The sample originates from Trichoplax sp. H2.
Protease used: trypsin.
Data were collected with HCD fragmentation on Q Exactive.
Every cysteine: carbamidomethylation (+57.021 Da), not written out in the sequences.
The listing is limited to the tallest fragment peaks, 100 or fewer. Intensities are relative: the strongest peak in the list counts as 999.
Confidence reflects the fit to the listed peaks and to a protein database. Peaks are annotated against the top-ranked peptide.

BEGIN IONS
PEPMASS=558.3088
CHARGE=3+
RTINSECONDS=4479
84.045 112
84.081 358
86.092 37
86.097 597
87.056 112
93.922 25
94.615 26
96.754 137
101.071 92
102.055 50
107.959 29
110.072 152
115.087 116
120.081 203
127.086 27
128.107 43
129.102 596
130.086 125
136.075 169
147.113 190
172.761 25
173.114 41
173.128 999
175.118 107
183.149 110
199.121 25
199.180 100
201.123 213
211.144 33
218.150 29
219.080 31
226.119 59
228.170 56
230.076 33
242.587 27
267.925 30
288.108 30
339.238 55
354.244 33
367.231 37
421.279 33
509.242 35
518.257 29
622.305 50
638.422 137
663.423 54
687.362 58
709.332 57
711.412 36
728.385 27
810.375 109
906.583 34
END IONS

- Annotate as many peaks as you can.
  147.113 → y(1) +K
218.150 → y(2) +A
622.305 → y(6)
709.332 → y(7) +S
810.375 → y(8) +T
518.257 → y(10)^2+ +PQ
687.362 → y(13)^2+ +KPL
201.123 → b(2) +SI
638.422 → b(6)
728.385 → b(14)^2+
129.102 → y(1)-18
130.086 → y(1)-17
509.242 → y(10)-18^2+
173.128 → a(2)
183.149 → int. PL-28
211.144 → int. PL
226.119 → int. PQ
228.170 → int. VK
339.238 → int. KPL
84.045 → imm. E-18
84.081 → imm. K-17
86.097 → imm. L/I
101.071 → imm. Q
102.055 → imm. E

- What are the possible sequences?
  - SIVKPLPQTSSESTAK (confidence 0.99)

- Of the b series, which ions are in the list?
  b2, b6 and b14.